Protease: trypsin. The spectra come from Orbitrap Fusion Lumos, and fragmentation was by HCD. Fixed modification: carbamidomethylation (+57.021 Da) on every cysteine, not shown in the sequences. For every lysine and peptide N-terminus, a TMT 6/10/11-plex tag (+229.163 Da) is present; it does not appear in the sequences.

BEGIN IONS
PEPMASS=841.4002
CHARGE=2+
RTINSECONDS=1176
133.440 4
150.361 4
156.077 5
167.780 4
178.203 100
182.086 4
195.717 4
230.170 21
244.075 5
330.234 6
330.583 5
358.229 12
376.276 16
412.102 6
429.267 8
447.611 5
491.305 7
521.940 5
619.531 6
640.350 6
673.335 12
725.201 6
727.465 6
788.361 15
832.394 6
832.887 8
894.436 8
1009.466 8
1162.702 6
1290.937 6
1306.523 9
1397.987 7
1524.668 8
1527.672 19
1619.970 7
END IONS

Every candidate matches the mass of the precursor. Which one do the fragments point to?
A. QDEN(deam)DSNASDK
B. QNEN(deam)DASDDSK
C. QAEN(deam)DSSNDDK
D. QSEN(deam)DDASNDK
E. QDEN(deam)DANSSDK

(C)
Matching the b and y ions to the spectrum gives 4 for A, 3 for B, 9 for C, 4 for D and 4 for E.

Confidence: 98%
Marked peaks:
| m/z | ion |
|---|---|
| 230.170 | intact tag |
| 330.234 | a1 |
| 358.229 | b1 |
| 376.276 | y1 |
| 429.267 | b2 |
| 491.305 | y2 |
| 673.335 | b4 |
| 788.361 | b5 |
| 832.394 | precursor-H2O++ |
| 832.887 | precursor-NH3++ |
| 894.436 | y6 |
| 1009.466 | y7 |
| 1306.523 | b10 |